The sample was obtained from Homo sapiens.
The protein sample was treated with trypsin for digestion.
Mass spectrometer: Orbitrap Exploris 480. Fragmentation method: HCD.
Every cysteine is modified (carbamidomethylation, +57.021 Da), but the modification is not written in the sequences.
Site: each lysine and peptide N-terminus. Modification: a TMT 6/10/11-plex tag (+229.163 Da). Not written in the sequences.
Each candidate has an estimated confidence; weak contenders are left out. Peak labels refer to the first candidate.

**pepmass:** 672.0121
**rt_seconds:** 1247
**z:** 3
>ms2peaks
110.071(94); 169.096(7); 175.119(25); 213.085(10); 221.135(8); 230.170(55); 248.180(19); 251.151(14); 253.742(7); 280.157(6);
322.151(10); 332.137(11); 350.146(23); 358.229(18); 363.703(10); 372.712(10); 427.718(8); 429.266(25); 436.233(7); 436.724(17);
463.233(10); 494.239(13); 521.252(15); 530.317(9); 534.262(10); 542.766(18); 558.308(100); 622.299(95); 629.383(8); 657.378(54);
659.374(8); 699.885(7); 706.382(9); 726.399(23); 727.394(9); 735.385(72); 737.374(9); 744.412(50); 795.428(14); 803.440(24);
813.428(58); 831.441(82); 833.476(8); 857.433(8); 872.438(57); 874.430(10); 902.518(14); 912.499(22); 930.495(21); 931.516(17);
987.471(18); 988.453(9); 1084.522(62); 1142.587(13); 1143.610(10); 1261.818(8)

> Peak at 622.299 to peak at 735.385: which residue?
A gap of 113.086 fits leucine or isoleucine (L/I), residue mass 113.084.

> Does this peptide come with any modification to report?
Negative.

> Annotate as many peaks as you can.
175.12 y1 +R | 521.25 y4 +SCV | 622.30 y5 +T | 735.39 y6 +L | 872.44 y7 +H | 436.72 y7^2 | 987.47 y8 +D | 494.24 y8^2 | 1084.52 y9 +P | 542.77 y9^2 | 358.23 b1 +Q | 429.27 b2 +A | 558.31 b3 +E | 657.38 b4 +V | 744.41 b5 +S | 831.44 b6 +S | 1142.59 b9 +VPD | 427.72 y7-H2O^2 | 726.40 b5-H2O | 813.43 b6-H2O | 912.50 b7-H2O | 530.32 a3 | 629.38 a4 | 213.09 internal PD | 251.15 internal HL | 350.15 internal PDH | 463.23 internal PDHL | 110.07 Imm-H | 230.17 cleaved tag

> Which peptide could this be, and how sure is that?
QAEVSSVPDHLTSCVR
Reliability: near certain
Other candidates: none

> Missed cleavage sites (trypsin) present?
Missed cleavages: none.

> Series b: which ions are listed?
b1, b2, b3, b4, b5, b6 and b9.

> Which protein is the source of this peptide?
Autotaxin (ENPP2, Q13822), residues 639 to 654.